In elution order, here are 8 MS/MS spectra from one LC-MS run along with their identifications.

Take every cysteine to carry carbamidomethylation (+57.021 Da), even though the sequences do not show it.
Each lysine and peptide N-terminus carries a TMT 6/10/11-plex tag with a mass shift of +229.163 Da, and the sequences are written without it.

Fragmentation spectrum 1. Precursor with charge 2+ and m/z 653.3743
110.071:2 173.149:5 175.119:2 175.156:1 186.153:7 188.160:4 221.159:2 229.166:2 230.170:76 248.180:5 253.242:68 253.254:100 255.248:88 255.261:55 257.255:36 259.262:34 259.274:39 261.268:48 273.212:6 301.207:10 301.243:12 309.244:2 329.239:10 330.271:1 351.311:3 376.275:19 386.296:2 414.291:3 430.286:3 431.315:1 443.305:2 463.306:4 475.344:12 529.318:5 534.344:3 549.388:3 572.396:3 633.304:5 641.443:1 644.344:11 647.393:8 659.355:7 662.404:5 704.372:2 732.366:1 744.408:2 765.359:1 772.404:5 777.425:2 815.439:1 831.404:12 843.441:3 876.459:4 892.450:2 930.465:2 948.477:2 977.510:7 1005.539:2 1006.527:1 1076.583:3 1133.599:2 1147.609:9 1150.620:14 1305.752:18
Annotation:
y1	376.28
y2	475.34
y4	647.39
y7	876.46
y8	977.51
b1	329.24
b2	430.29
b5	659.36
b7	831.40
b8	930.47
y5-H2O	744.41
a1	301.24
intact tag	230.17
First choice: VTGGDGDVK (probable, 90%)

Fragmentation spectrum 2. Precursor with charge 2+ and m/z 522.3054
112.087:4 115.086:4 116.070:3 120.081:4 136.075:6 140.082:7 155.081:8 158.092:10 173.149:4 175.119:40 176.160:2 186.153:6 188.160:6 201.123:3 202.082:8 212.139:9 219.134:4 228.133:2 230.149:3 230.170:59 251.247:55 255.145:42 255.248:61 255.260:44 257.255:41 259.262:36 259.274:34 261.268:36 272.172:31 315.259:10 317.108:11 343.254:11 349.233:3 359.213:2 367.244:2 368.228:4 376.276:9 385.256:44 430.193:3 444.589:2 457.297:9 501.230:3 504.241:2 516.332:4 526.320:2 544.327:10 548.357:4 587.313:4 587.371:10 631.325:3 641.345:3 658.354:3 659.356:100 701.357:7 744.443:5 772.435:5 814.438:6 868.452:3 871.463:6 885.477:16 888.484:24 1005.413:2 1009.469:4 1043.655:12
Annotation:
y1	175.12
y2	272.17
y3	385.26
y5	587.31
y6	701.36
b1	343.25
b2	457.30
b3	544.33
b4	659.36
b5	772.44
y1-NH3	158.09
y2-NH3	255.15
y3-H2O	367.24
y3-NH3	368.23
b3-H2O	526.32
b4-H2O	641.35
a1	315.26
a3	516.33
a5	744.44
internal NSD	317.11
internal NSDI	430.19
R-NH3 immonium	112.09
intact tag	230.17
First choice: LNSDIPR (confident, 99%)

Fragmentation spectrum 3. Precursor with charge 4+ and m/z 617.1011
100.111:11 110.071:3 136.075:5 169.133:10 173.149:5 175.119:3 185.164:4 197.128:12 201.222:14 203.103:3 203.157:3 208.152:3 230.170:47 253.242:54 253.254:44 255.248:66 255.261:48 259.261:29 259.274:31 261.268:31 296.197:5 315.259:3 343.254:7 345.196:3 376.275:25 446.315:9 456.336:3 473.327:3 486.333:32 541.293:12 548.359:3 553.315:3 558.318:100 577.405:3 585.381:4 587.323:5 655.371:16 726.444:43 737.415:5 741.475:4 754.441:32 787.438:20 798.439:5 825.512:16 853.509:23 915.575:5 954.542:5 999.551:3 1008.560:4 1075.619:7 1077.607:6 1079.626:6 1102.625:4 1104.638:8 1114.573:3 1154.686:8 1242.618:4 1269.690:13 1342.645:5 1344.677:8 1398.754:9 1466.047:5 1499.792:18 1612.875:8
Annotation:
y1	376.28
y5	1154.69
y6	1269.69
y7	1398.75
y8	1499.79
y9	1612.88
y12²⁺	954.54
b3	558.32
b4	655.37
b5	754.44
b6	853.51
y9-NH3²⁺	798.44
b3-NH3	541.29
b5-NH3	737.42
a5	726.44
a6	825.51
internal PVV	296.20
Y immonium	136.08
intact tag	230.17
First choice: RGDPVVITEDEEYKK (confident, 99%)

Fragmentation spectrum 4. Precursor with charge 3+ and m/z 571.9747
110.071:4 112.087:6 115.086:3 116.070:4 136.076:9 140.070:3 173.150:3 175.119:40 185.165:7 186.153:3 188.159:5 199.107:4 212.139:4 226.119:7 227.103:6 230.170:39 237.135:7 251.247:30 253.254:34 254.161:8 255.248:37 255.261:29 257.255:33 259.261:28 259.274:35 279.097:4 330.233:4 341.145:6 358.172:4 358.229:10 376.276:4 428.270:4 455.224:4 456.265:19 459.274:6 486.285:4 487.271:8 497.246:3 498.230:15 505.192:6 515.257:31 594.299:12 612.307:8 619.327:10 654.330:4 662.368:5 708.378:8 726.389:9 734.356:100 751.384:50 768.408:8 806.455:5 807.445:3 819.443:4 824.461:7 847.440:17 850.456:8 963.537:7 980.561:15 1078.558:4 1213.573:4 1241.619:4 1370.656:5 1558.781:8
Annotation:
y1	175.12
y4	515.26
y6	768.41
y8	980.56
b2	456.27
b3	619.33
b4	734.36
b5	847.44
y4-H2O	497.25
y4-NH3	498.23
y5-NH3	654.33
y6-NH3	751.38
y7-NH3	850.46
y8-NH3	963.54
y9-NH3	1078.56
y10-NH3	1241.62
a2	428.27
a5	819.44
internal PQ	226.12
internal PR	254.16
internal YD	279.10
internal PQD	341.15
internal PRPQD	594.30
R-NH3 immonium	112.09
Y immonium	136.08
intact tag	230.17
First choice: PEYDLVPRPQDR (confident, 99%)

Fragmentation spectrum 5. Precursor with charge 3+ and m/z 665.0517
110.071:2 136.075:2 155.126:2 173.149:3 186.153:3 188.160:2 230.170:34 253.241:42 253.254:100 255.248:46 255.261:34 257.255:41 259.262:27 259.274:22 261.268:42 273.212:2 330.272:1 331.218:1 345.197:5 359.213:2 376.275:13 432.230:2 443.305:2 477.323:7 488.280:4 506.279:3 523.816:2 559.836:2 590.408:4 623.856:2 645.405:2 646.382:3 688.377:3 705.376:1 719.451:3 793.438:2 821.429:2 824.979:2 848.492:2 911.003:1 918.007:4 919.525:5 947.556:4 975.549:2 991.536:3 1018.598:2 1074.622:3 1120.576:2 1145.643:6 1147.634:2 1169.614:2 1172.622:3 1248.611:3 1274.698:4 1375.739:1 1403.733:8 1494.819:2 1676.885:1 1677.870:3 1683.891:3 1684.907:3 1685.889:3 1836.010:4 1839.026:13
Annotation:
y1	376.28
y2	477.32
y3	590.41
y4	719.45
y5	848.49
y6	919.53
y7	1018.60
y8	1147.63
y11²⁺	824.98
b1	345.20
b2	432.23
b5	975.55
b5²⁺	488.28
b6	1074.62
b8	1274.70
b9	1403.73
a5	947.56
a9	1375.74
intact tag	230.17
First choice: DSGKEVAEEITK (probable, 90%)

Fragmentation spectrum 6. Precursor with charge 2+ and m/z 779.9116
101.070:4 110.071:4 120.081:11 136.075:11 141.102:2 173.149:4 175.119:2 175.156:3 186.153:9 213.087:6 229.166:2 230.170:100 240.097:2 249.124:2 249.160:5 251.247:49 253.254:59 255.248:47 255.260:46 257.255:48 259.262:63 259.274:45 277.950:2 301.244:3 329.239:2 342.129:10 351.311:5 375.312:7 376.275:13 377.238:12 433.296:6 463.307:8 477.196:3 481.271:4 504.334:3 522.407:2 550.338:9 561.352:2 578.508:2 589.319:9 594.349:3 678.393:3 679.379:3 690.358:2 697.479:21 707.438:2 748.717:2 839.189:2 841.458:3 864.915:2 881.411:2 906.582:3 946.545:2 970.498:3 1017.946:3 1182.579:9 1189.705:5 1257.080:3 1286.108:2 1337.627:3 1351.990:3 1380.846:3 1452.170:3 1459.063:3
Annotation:
y1	376.28
y2	463.31
y3	550.34
y4	678.39
y5	841.46
y6	970.50
y8	1182.58
b1	377.24
b3	589.32
b5	881.41
Q immonium	101.07
F immonium	120.08
Y immonium	136.08
intact tag	230.17
First choice: FPDEYQSSK (probable, 90%)

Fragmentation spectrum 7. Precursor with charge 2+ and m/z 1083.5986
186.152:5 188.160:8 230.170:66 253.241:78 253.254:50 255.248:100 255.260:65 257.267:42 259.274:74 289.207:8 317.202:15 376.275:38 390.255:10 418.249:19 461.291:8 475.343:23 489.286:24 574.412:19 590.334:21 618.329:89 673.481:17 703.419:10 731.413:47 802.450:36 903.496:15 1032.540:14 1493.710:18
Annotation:
y1	376.28
y2	475.34
y3	574.41
y4	673.48
b1	317.20
b2	418.25
b3	489.29
b4	618.33
b5	731.41
b6	802.45
b7	903.50
b8	1032.54
b13	1493.71
a1	289.21
a2	390.26
a3	461.29
a4	590.33
a5	703.42
intact tag	230.17
First choice: STAELATETGSTDVVVK (confident, 99%)

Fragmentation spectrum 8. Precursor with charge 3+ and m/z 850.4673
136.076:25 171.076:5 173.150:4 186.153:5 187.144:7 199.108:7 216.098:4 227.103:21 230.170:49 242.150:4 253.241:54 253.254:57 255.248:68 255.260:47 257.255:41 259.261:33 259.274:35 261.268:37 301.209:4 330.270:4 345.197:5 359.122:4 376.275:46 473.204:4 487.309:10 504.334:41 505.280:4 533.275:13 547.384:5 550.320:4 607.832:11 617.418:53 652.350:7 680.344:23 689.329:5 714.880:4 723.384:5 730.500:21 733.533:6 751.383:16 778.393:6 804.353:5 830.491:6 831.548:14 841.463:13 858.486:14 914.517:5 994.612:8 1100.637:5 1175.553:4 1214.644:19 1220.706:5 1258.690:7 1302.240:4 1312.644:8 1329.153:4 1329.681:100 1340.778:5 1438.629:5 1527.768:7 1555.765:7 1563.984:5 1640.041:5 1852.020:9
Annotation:
y1	376.28
y2	504.33
y3	617.42
y4	730.50
y5	831.55
y6	994.61
y8	1220.71
b5	858.49
b7²⁺	550.32
b8²⁺	607.83
b9	1329.68
b11	1555.77
b11²⁺	778.39
b5-NH3	841.46
b9-NH3	1312.64
a5	830.49
internal QDD	359.12
Y immonium	136.08
intact tag	230.17
First choice: TRIEEIQDDPEYTILQK (confident, 98%)

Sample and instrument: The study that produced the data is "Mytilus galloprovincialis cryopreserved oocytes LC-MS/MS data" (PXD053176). Material from Mytilus galloprovincialis was analysed. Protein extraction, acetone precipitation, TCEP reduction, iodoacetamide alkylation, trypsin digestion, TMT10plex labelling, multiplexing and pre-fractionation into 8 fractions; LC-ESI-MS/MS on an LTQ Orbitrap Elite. Sample details: material: oocytes; multiplexed conditions: seawater control, DMSO 1.5 M, ethylene glycol 1.5 M, each cryoprotectant with flash freezing or monitored slow freezing; fraction: 3. Proteins were digested with trypsin. Source instrument: LTQ Orbitrap Elite.